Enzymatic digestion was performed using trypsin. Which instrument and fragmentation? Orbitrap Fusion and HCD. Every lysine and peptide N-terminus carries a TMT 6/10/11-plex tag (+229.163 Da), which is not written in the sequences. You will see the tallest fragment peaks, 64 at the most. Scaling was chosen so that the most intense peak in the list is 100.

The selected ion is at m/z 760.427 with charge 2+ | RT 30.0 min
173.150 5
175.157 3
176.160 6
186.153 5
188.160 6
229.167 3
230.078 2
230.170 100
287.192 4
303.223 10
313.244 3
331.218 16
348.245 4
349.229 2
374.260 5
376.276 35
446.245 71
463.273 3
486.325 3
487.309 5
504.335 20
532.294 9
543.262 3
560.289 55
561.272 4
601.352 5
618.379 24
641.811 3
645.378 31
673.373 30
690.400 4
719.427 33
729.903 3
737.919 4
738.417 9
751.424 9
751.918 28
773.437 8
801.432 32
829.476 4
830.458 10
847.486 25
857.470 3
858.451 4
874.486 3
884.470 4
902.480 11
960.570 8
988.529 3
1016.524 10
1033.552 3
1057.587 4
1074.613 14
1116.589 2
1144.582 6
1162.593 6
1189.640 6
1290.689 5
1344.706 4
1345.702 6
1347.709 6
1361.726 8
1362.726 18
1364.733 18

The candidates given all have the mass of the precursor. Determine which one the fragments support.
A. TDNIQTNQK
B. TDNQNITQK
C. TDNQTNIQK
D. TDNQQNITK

Chosen: A (TDNIQTNQK). Number of matched b and y ions: 16 for A, 10 for B, 10 for C and 8 for D.

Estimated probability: 99%
Annotation:
* 230.078 = internal DN
* 230.170 = tag ion
* 303.223 = a1+
* 331.218 = b1+
* 376.276 = y1+
* 446.245 = b2+
* 486.325 = y2-H2O+
* 487.309 = y2-NH3+
* 504.335 = y2+
* 532.294 = a3+
* 543.262 = b3-NH3+
* 560.289 = b3+
* 601.352 = y3-NH3+
* 618.379 = y3+
* 645.378 = a4+
* 673.373 = b4+
* 719.427 = y4+
* 751.424 = parent-H2O++
* 751.918 = parent-NH3++
* 773.437 = a5+
* 801.432 = b5+
* 829.476 = y5-H2O+
* 830.458 = y5-NH3+
* 847.486 = y5+
* 874.486 = a6+
* 884.470 = b6-H2O+
* 902.480 = b6+
* 960.570 = y6+
* 988.529 = a7+
* 1016.524 = b7+
* 1057.587 = y7-NH3+
* 1074.613 = y7+
* 1116.589 = a8+
* 1144.582 = b8+
* 1189.640 = y8+